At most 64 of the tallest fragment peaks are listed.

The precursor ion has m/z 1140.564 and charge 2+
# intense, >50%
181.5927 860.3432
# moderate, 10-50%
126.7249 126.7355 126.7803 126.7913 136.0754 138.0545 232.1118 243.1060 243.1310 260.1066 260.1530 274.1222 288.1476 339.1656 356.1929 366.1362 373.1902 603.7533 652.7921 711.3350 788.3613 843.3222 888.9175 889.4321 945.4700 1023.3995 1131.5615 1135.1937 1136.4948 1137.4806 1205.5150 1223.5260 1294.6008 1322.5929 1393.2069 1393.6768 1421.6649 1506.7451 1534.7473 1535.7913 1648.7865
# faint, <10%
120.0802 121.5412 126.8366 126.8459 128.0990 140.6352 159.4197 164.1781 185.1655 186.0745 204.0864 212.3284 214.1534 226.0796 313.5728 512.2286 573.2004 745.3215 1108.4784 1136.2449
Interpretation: RMPC[Carbamidomethyl]AEDYLSVVLNQLC[Carbamidomethyl]VL
Match confidence: near certain, 99%
Other possibilities: none close
Modified residues: carbamidomethylation on C4 and carbamidomethylation on C17
Bonds covered: 12 of 18
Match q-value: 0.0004
Protein match: Albumin (ALB, P02768)
Position in protein: 469-487
Taxon: Homo sapiens
Cleavage: one end was not made by the enzyme
Stretches of unproven order: R1-M2, P3-E6, C17-L19
Labelled peaks:
mz,ion
288.1476,b2
745.3215,b6
860.3432,b7
1023.3995,b8
1136.4948,b9
1223.5260,b10
1322.5929,b11
1421.6649,b12
711.3350,b12 2+
1534.7473,b13
1648.7865,b14
888.9175,b15 2+
945.4700,b16 2+
373.1902,y3-H2O
843.3222,b7-NH3
1205.5150,b10-H2O
603.7533,b10-NH3 2+
652.7921,b11-H2O 2+
260.1530,a2
1294.6008,a11
1506.7451,a13
1131.5615,p-H2O 2+
232.1118,int(C[Carbamidomethyl]V-CO)
260.1066,int(C[Carbamidomethyl]V)
274.1222,int(LC[Carbamidomethyl])
356.1929,int(LNQ)
573.2004,int(PC[Carbamidomethyl]AED)
136.0754,immonium Y

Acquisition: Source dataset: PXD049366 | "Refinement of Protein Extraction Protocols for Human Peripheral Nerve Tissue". The sample under study is from Homo sapiens. Methods study comparing protein extraction protocols for fresh-frozen human sural nerve tissue: 8 M urea versus RIPA buffer, homogenised by Bioruptor sonication or Bullet Blender, plus a combined RIPA-then-urea Bullet Blender protocol. The combined protocol was also applied to different tissue amounts (0.6 to 10 mg) from the same nerve to find the minimum input giving consistent protein identification. Digest: trypsin. Acquisition details: instrument Orbitrap Eclipse, fragmentation HCD.